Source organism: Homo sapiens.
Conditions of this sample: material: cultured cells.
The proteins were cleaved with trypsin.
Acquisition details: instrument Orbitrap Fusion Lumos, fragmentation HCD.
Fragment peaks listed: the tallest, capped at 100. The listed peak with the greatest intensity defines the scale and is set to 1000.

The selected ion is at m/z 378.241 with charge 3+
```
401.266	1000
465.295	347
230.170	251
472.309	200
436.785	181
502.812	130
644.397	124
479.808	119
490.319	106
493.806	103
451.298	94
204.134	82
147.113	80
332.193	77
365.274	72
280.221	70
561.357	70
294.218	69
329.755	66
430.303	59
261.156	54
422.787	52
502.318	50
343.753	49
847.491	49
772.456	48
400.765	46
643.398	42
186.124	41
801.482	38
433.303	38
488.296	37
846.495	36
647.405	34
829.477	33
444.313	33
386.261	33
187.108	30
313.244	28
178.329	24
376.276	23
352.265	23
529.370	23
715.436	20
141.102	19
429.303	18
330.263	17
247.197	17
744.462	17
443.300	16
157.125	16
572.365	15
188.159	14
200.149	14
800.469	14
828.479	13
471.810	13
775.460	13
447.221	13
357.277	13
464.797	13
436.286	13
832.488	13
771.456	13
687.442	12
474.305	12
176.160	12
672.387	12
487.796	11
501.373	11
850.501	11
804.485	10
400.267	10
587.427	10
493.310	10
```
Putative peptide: K[+229.1629]VDAGGK[+229.1629]
Estimated confidence: likely, 70%
Close rivals: anything else (unlikely, 30%)
Identified fragments:
- cleaved tag, 230.170
- y3-H2O, 472.309
- y3, 490.319
- y4, 561.357
- b4, 643.398
- y2, 433.303
- y1, 376.276
- b3, 572.365
- y6, 775.460